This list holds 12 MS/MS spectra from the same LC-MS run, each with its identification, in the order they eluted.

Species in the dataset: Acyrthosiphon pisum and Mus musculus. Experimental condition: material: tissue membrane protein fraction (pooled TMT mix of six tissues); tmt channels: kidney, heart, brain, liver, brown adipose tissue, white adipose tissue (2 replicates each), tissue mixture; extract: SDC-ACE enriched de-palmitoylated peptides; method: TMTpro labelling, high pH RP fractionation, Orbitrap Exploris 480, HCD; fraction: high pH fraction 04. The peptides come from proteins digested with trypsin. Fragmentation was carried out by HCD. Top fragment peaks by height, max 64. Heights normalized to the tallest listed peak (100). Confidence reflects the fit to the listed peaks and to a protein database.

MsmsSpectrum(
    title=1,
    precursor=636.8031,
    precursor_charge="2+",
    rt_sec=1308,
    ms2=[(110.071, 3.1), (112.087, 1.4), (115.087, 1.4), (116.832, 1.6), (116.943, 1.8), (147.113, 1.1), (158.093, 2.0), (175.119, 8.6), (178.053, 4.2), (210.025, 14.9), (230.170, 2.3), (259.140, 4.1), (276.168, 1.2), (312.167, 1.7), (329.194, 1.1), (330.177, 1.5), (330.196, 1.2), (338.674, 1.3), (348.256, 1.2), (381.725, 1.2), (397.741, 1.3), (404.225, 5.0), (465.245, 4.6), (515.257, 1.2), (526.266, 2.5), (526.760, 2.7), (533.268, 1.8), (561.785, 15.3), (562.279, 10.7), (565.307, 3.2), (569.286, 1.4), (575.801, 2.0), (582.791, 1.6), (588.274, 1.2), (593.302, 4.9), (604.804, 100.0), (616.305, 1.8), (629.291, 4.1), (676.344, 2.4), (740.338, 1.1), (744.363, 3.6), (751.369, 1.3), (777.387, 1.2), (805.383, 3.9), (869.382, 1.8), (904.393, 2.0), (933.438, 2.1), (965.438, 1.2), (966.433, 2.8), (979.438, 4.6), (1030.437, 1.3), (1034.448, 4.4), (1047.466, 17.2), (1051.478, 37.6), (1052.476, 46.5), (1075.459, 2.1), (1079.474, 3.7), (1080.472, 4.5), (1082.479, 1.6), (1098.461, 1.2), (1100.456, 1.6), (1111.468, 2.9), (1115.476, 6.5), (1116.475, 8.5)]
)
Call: (tmtpro)-C(cam)QM(ox)EQTR, 90%
Fragment annotation: y1 at 175.119; y2 at 276.168; y3 at 404.225; y4 at 533.268; b1 at 465.245; b2 at 593.302; b3 at 740.338; b4 at 869.382; y1-17 at 158.093; y2-17 at 259.140; y4-18 at 515.257; y5-64 at 616.305; y6-64 at 744.363; b3-64 at 676.344; b4-64 at 805.383; b5-64 at 933.438; b5-18 at 979.438; b6-18 at 1080.472; a2 at 565.307; precursor-64(2+) at 604.804; imm. R-17 at 112.087

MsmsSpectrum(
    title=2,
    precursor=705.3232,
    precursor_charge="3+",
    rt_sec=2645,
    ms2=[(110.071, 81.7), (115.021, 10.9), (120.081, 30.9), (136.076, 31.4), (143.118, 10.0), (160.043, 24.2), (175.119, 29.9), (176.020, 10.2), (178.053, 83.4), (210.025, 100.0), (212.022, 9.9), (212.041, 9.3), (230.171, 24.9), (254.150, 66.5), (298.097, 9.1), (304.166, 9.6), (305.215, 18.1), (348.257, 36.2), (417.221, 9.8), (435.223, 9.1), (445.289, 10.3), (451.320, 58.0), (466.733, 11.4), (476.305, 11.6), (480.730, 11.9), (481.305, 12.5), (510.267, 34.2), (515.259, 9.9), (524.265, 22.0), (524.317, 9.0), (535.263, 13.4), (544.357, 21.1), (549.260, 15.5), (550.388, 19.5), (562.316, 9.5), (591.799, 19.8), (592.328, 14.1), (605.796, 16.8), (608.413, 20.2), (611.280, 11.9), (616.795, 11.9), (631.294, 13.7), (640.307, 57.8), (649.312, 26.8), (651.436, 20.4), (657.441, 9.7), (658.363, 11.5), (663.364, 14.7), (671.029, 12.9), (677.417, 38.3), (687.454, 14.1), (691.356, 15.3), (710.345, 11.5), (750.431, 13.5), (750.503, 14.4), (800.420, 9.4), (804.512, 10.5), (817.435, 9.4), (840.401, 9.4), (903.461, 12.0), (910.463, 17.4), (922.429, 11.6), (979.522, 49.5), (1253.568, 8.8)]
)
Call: (tmtpro)-QEEC(cam)AC(cam)ESSALQGAGGR, 90%
Fragment annotation: y1 at 175.119; y5 at 417.221; y7 at 658.363; y10 at 903.461; b2 at 562.316; b3 at 691.356; b5 at 922.429; a3 at 663.364; whole tag at 305.215

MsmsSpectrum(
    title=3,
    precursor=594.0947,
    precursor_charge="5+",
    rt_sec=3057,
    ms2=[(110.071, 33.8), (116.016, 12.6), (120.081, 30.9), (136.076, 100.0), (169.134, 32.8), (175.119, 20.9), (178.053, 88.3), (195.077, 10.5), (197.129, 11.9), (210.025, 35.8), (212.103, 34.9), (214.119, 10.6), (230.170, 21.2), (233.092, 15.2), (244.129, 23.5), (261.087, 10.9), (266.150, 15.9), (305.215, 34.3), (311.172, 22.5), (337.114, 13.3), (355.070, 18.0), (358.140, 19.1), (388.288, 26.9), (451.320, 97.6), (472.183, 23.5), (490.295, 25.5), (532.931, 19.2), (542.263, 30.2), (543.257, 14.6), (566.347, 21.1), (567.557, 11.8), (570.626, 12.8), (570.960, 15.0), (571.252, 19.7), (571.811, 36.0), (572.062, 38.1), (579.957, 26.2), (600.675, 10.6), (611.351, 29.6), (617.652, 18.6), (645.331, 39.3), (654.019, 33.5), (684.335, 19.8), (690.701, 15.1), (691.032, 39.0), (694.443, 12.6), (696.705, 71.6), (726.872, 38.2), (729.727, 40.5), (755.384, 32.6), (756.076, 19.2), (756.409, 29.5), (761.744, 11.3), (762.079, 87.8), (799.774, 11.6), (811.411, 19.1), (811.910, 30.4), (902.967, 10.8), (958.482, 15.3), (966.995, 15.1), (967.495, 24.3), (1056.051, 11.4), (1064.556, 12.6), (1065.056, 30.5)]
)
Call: (tmtpro)-GAGFGPEHNRHC(cam)LLTC(cam)EDC(cam)K(tmtpro), 90%
Fragment annotation: y1 at 451.320; y2 at 611.351; b3 at 490.295; b12(3+) at 542.263; b13(3+) at 579.957; b14(3+) at 617.652; b15-18(2+) at 967.495; imm. H at 110.071; imm. F at 120.081; whole tag at 305.215

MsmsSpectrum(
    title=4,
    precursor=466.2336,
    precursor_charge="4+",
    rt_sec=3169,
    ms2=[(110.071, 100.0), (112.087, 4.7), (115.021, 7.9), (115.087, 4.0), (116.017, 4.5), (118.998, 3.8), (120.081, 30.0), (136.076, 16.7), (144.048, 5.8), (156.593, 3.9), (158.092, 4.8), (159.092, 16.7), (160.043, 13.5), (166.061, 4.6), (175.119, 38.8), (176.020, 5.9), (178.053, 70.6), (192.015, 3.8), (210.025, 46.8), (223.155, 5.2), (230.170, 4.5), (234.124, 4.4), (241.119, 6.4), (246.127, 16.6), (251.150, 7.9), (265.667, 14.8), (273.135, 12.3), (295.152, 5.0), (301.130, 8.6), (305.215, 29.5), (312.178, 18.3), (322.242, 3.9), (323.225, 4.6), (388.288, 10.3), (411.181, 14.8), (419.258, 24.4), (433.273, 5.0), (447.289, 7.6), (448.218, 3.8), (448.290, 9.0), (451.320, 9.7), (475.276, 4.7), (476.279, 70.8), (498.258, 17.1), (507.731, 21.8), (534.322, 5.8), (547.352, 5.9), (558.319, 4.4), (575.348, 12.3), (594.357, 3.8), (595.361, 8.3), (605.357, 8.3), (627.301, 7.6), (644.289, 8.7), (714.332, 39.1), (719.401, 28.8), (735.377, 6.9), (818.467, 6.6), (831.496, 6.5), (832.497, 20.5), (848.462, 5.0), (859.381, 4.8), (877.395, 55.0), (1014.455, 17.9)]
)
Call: (tmtpro)-NGVC(cam)LHYSEWHR, 99%
Fragment annotation: y1 at 175.119; y2 at 312.178; y2(2+) at 156.593; y3 at 498.258; y4 at 627.301; y5 at 714.332; y6 at 877.395; y7 at 1014.455; y7(2+) at 507.731; y9(2+) at 644.289; b1 at 419.258; b2 at 476.279; b3 at 575.348; b4 at 735.377; b5 at 848.462; y1-17 at 158.092; y2-17 at 295.152; y3-17(2+) at 241.119; y6-18 at 859.381; b3-17 at 558.319; a3 at 547.352; internal-LH-28 at 223.155; internal-LH at 251.150; internal-HY-28 at 273.135; internal-HY at 301.130; internal-C(cam)LH at 411.181; imm. H at 110.071; imm. R-17 at 112.087; imm. Y at 136.076; imm. W at 159.092; whole tag at 305.215

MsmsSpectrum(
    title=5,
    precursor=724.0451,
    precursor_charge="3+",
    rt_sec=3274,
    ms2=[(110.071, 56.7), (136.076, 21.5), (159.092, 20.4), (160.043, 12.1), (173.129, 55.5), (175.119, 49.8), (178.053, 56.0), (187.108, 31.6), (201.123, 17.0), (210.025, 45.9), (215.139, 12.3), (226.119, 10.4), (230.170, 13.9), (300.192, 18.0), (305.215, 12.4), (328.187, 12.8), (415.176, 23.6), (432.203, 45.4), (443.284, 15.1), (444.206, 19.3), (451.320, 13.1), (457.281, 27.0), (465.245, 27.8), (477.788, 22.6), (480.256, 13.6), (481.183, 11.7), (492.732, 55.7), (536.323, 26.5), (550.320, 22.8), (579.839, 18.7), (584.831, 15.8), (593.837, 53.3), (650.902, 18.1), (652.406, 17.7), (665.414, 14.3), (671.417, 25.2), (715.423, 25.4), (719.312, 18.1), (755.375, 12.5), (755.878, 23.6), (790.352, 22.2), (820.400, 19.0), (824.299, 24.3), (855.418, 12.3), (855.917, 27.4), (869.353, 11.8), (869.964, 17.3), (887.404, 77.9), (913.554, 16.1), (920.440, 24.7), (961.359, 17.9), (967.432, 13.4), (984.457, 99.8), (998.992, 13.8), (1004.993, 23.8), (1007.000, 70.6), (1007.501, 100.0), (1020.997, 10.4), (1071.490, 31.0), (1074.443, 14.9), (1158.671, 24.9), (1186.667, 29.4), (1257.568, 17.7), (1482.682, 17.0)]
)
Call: (tmtpro)-RVQPQWSPPAGTEPC(cam)R, 99%
Fragment annotation: y1 at 175.119; y3 at 432.203; y6 at 719.312; y7 at 790.352; y8 at 887.404; y8(2+) at 444.206; y9 at 984.457; y9(2+) at 492.732; y10 at 1071.490; y11 at 1257.568; y13 at 1482.682; b5 at 913.554; b5(2+) at 457.281; b6(2+) at 550.320; b7 at 1186.667; b7(2+) at 593.837; b13(2+) at 869.964; y3-17 at 415.176; y9-17 at 967.432; b3-17 at 671.417; b7-18(2+) at 584.831; a7 at 1158.671; internal-QP at 226.119; imm. W at 159.092; whole tag at 305.215

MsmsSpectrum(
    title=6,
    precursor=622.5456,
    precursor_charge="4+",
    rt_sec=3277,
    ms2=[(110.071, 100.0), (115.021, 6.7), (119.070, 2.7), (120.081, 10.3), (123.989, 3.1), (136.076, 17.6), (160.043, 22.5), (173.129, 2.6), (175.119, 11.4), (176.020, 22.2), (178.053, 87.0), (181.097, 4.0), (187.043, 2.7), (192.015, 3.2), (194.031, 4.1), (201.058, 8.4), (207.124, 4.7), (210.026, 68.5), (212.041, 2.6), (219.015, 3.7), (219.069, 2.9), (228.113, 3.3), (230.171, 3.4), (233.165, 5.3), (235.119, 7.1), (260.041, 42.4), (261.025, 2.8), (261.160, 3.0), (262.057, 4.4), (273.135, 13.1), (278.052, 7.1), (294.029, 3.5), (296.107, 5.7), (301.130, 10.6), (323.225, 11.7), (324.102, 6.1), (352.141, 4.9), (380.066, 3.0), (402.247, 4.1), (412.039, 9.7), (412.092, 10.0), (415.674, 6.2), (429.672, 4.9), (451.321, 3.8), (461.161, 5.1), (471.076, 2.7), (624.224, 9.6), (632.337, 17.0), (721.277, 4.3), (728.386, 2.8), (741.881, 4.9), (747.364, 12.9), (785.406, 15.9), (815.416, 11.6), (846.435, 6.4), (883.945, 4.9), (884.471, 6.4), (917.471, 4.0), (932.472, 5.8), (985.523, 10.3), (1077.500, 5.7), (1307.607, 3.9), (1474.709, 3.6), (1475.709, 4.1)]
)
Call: (tmtpro)-HYC(cam)YPHFTC(cam)AVDTENIR, 90%
Fragment annotation: y1 at 175.119; y3 at 402.247; y5 at 632.337; y6 at 747.364; y7 at 846.435; y8 at 917.471; y9 at 1077.500; y11-18 at 1307.607; imm. H at 110.071; imm. F at 120.081; imm. Y at 136.076

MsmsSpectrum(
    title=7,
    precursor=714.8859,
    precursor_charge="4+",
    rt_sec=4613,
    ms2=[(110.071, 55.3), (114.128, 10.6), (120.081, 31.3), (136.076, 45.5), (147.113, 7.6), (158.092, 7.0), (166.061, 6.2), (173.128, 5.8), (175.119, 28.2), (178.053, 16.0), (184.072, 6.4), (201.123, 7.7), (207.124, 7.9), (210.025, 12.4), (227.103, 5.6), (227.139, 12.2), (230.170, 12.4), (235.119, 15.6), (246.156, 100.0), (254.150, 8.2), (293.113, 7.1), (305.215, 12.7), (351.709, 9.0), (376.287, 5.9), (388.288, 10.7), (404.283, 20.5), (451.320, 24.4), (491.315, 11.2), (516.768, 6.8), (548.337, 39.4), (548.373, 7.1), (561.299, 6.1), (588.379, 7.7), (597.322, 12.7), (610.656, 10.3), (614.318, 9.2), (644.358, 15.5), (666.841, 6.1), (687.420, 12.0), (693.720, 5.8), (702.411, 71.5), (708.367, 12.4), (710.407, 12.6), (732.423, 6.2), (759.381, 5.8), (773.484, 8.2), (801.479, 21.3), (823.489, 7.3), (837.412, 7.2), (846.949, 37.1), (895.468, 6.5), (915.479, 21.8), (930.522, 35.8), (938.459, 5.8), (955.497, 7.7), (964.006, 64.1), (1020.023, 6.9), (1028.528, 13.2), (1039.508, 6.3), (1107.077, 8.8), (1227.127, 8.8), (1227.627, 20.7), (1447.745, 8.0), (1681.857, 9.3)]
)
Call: (tmtpro)-VSGPGVEPHGVLREVTTEFTVDAR, 99%
Fragment annotation: y1 at 175.119; y2 at 246.156; y5 at 561.299; y6 at 708.367; y7 at 837.412; y8 at 938.459; y9 at 1039.508; y15(2+) at 846.949; y16(2+) at 915.479; y16(3+) at 610.656; y17(2+) at 964.006; y18(2+) at 1028.528; y23(2+) at 1227.127; b1 at 404.283; b2 at 491.315; b3 at 548.337; b5 at 702.411; b6 at 801.479; b7 at 930.522; y1-17 at 158.092; y17-17(2+) at 955.497; y18-17(2+) at 1020.023; a1 at 376.287; a6 at 773.484; internal-VT-28 at 173.128; internal-VT at 201.123; internal-PH-28 at 207.124; internal-EP at 227.103; internal-PH at 235.119; internal-PGV at 254.150; imm. H at 110.071; imm. F at 120.081; whole tag at 305.215; y23(2+) isotope at 1227.627

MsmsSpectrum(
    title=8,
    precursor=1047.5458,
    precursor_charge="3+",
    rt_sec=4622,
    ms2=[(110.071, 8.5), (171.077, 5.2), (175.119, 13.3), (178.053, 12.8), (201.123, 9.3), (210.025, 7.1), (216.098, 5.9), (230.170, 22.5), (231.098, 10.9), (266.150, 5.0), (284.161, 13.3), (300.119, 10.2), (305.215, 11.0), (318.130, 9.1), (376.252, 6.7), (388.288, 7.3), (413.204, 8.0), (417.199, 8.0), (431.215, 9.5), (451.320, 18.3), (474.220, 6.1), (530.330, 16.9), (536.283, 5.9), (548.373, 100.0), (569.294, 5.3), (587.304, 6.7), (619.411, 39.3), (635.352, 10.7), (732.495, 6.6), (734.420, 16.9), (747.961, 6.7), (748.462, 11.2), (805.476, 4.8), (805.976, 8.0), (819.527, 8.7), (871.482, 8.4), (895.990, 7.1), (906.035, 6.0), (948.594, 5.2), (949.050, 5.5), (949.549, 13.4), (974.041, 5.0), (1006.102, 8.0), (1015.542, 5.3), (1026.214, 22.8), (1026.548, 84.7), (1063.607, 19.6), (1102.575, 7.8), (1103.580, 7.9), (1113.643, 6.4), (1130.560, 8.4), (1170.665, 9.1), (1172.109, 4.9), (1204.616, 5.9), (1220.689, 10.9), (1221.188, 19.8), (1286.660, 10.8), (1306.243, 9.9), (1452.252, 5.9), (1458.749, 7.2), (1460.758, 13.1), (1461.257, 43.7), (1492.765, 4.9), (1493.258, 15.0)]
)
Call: (tmtpro)-AC(cam)VVHGSDLK(tmtpro)DM(ox)TSEQLDEILR, 90%
Fragment annotation: y1 at 175.119; y4 at 530.330; y9 at 1102.575; b1 at 376.252; b2 at 536.283; b3 at 635.352; b4 at 734.420; b5 at 871.482; b7 at 1015.542; b8 at 1130.560; b11(2+) at 895.990; y11-64 at 1286.660; precursor-64(3+) at 1026.214; imm. H at 110.071; whole tag at 305.215; y9 isotope at 1103.580

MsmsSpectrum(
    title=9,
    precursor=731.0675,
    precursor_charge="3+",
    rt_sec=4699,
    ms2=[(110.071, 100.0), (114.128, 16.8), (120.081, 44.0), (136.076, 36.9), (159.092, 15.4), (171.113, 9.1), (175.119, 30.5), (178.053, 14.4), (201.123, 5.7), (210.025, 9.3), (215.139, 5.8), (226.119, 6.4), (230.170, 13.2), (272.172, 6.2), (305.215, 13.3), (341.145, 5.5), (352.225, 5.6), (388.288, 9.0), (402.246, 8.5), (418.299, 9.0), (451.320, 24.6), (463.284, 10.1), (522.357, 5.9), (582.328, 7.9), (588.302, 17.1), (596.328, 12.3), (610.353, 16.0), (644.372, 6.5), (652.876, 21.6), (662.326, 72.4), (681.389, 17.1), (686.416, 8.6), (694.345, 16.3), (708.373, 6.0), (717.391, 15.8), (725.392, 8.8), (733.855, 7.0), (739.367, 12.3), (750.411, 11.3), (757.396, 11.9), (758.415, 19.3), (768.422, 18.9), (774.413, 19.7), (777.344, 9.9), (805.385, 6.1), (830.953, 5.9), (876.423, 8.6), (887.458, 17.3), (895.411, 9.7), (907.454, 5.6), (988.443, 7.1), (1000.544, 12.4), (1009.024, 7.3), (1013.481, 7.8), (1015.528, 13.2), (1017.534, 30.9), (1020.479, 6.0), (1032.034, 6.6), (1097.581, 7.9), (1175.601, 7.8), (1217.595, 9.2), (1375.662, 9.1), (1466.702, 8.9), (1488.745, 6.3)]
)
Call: (tmtpro)-RLELGTGC(cam)LENLENLR, 99%
Fragment annotation: y1 at 175.119; y3 at 402.246; y5 at 644.372; y6 at 758.415; y7 at 887.458; y8 at 1000.544; y10 at 1217.595; y12 at 1375.662; y13 at 1488.745; b3(2+) at 352.225; b8(2+) at 596.328; b10(2+) at 717.391; b11(2+) at 774.413; b12(2+) at 830.953; b3-17 at 686.416; precursor-17(3+) at 725.392; whole tag at 305.215

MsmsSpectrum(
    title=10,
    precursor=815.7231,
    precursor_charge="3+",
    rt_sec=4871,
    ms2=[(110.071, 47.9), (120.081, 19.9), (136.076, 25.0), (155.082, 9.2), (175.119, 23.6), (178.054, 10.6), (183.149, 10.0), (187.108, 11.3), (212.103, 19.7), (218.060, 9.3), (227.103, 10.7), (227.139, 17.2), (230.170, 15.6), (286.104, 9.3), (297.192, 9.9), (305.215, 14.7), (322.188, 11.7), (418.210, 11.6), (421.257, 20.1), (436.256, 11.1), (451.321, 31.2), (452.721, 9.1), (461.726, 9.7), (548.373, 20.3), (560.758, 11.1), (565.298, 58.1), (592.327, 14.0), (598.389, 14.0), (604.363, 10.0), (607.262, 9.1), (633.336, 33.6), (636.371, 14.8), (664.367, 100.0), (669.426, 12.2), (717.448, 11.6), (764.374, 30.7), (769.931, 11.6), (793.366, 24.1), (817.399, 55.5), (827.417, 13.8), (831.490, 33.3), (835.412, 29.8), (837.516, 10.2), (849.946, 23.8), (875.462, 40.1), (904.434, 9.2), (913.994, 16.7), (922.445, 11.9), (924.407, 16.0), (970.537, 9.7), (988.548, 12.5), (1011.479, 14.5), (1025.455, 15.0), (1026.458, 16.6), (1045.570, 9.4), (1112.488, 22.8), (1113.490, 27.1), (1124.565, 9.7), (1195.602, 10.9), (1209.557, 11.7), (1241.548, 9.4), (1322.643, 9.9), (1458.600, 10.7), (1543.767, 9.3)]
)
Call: (tmtpro)-MEVPGGIGC(cam)QSTMC(cam)PDVFR, 90%
Fragment annotation: y1 at 175.119; y2 at 322.188; y3 at 421.257; y5 at 633.336; y6 at 793.366; y7 at 924.407; y8 at 1025.455; y9 at 1112.488; b1 at 436.256; b2 at 565.298; b3 at 664.367; b6 at 875.462; b7 at 988.548; b8 at 1045.570; b7-18 at 970.537; a3 at 636.371; internal-PGG at 212.103; imm. F at 120.081; whole tag at 305.215; y8 isotope at 1026.458; y9 isotope at 1113.490

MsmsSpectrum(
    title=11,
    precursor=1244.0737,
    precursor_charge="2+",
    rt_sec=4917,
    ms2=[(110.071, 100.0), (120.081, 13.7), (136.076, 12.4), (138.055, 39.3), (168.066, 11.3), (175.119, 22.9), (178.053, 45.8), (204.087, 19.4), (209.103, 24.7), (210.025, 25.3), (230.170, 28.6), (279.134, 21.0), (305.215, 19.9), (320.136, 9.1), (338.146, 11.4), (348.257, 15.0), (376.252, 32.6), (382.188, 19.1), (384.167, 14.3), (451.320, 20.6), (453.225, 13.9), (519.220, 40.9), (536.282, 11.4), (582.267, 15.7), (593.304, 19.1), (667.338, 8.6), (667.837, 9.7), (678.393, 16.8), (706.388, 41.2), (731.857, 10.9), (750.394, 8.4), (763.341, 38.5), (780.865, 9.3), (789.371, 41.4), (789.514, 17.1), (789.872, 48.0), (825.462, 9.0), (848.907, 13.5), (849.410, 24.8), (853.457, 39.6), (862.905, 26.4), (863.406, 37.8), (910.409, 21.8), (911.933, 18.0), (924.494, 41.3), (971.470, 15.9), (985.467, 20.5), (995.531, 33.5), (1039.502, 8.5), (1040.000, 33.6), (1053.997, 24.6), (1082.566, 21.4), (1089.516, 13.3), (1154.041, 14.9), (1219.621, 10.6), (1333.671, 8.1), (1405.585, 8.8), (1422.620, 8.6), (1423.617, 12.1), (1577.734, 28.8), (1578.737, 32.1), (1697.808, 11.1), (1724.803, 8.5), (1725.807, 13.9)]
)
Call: (tmtpro)-AC(cam)GLFAASHNEDFPFHAEY, 99%
Fragment annotation: y4 at 519.220; y6 at 763.341; y7 at 910.409; y11 at 1405.585; b1 at 376.252; b2 at 536.282; b3 at 593.304; b4 at 706.388; b5 at 853.457; b6 at 924.494; b7 at 995.531; b8 at 1082.566; b9 at 1219.621; b10 at 1333.671; b10(2+) at 667.338; b11(2+) at 731.857; b12 at 1577.734; b12(2+) at 789.371; b13 at 1724.803; b13(2+) at 862.905; b12-17(2+) at 780.865; a1 at 348.257; a4 at 678.393; a5 at 825.462; internal-HA at 209.103; internal-HAE-18 at 320.136; internal-HAE at 338.146; internal-PFH at 382.188; internal-PFHA at 453.225; internal-PFHAE at 582.267; imm. H at 110.071; imm. F at 120.081; imm. Y at 136.076; whole tag at 305.215; b10(2+) isotope at 667.837; b12(2+) isotope at 789.872; b13(2+) isotope at 863.406; b12 isotope at 1578.737; b13 isotope at 1725.807

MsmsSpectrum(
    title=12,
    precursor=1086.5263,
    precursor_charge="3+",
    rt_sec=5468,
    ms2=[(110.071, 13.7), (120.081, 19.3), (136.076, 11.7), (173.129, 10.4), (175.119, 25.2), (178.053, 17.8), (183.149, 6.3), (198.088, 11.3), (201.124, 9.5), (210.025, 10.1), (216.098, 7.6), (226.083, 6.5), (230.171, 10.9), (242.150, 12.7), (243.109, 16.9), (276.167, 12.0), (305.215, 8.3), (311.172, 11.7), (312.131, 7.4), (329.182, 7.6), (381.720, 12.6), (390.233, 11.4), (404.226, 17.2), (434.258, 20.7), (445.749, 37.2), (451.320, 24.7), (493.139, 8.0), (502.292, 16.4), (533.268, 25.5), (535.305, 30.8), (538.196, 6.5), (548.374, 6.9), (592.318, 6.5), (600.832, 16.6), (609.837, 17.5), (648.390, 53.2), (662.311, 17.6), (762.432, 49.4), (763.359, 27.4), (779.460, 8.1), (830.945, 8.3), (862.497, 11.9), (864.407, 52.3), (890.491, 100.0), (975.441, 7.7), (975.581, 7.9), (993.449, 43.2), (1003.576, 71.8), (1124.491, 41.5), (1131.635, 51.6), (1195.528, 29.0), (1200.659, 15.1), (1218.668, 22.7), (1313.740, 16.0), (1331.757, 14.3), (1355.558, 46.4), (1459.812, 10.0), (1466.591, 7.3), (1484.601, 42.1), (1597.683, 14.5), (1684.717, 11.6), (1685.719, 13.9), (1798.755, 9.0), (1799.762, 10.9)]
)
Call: (tmtpro)-ETLNQLQSLQNSLEC(cam)AMETTEEQTR, 99%
Fragment annotation: y1 at 175.119; y2 at 276.167; y3 at 404.226; y4 at 533.268; y5 at 662.311; y6 at 763.359; y7 at 864.407; y8 at 993.449; y9 at 1124.491; y10 at 1195.528; y11 at 1355.558; y12 at 1484.601; y13 at 1597.683; y14 at 1684.717; y15 at 1798.755; b1 at 434.258; b2 at 535.305; b3 at 648.390; b4 at 762.432; b5 at 890.491; b6 at 1003.576; b7 at 1131.635; b8 at 1218.668; b9 at 1331.757; b10 at 1459.812; y8-18 at 975.441; y12-18 at 1466.591; b8-18 at 1200.659; b9-18 at 1313.740; a5 at 862.497; a6 at 975.581; internal-SL-28 at 173.129; internal-QS-18 at 198.088; internal-SL at 201.124; internal-QS at 216.098; internal-QL at 242.150; internal-NQ at 243.109; internal-TLN-18 at 311.172; internal-TLN at 329.182; whole tag at 305.215; y14 isotope at 1685.719; y15 isotope at 1799.762